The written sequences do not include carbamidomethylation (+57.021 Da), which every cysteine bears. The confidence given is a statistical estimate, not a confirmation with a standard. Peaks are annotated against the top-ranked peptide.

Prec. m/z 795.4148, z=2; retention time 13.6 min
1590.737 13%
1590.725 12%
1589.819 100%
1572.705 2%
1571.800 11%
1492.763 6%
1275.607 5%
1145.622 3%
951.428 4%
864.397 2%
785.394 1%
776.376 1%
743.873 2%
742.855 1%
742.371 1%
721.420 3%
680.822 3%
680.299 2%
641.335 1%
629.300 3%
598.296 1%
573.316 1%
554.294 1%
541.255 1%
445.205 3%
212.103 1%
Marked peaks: 445.205 -> b4, 573.316 -> y10²⁺, 721.420 -> y6, 1145.622 -> y10, 1492.763 -> y13, 1589.819 -> precursor
ID: PPYSPQAQPQAIHR
Est. probability: 0.60
Lower-ranked matches: anything else (confidence 0.40)
Neutral mass: 1588.815 Da

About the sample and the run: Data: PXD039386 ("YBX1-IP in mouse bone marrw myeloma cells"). The sample was taken from Mus musculus. Recorded for this sample: material: bone marrow myeloma cells; treatment: immunoprecipitation with anti-YBX1 antibody; extract: YBX1 immunoprecipitate, in-gel trypsin digest. Digestion enzyme: trypsin. Fragmentation was carried out by CID, with Q Exactive HF as the instrument.